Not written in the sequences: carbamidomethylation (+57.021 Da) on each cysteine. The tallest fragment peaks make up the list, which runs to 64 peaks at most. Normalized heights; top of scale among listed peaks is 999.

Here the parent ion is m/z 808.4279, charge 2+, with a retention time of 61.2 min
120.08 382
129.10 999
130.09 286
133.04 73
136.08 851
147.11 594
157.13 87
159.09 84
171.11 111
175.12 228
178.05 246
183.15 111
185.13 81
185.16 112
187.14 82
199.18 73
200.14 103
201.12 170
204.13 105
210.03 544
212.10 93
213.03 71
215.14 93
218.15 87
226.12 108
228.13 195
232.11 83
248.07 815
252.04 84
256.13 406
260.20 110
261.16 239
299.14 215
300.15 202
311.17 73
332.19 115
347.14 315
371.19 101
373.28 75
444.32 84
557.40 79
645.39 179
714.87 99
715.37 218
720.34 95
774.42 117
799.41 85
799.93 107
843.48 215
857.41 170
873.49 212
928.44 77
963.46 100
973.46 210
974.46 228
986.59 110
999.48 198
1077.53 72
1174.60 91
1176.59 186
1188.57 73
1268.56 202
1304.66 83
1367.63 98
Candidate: EEQDKLTEVVLAGGK [firm]
PTMs: none; Formula: C69H118N18O26; Mass error: -3.2 ppm; Intensity explained: 26%; Cleavages seen: 7 of 14; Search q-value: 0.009; Order not fixed by the main ion series: E1-K5, T7-E8, V9-L11
Marked peaks: y1 (147.11) | y2 (204.13) | y3 (261.16) | y4 (332.19) | y9 (873.49) | y10 (986.59) | b8 (973.46) | y1-H2O (129.10) | y1-NH3 (130.09) | prec-NH3^2+ (799.93) | b8 M+1 (974.46)

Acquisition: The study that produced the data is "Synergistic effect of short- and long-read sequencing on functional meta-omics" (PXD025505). The study compares short-read, long-read and hybrid metagenomic assemblies for gene and protein prediction. For one human fecal sample from a healthy volunteer, metatranscriptomic and metaproteomic data were used to check the metagenome-based protein predictions. The single metaproteomic run is searched against the predicted protein databases. The peptides come from proteins digested with trypsin. MS used: Q Exactive HF.